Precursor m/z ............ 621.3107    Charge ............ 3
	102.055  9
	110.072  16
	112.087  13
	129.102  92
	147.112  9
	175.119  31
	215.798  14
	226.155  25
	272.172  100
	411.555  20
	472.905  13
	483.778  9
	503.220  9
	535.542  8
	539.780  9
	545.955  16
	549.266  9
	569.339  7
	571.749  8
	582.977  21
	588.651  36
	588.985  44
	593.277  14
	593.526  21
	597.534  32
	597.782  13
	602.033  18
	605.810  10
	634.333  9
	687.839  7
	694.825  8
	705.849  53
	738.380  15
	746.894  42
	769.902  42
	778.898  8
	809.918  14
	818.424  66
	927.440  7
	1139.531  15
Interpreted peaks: y1 +R (175.119); y2 +P (272.172); b2 +KP (226.155); b8 (927.440); b11^2 +ILN (634.333); y8-98^2 (483.778); y10-98^2 (605.810); y12-98^2 (705.849); y13-98^2 (769.902); y14-98^2 (818.424); b13-98^2 (746.894); parent-98^3 (588.651); immonium E (102.055); immonium R-17 (112.087); parent-98^3 M+1 (588.985)
Ranked matches:
- KPKAEEDEILNRS(+79.97)PR, 99%
Chemical formula: C75H129N24O29P
Calculated mass: 1860.9095 Da
Precursor mass error: +0.4 ppm
Bond coverage: 5 of 14
From protein: Calnexin (CANX, P27824)
Order not shown by the fragments: K1-P2, K3-E8, I9-N11, R12-S13

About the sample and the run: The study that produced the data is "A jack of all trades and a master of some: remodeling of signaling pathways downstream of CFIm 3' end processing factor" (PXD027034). Taxon: Homo sapiens. For these measurements the instrument was Q Exactive HF.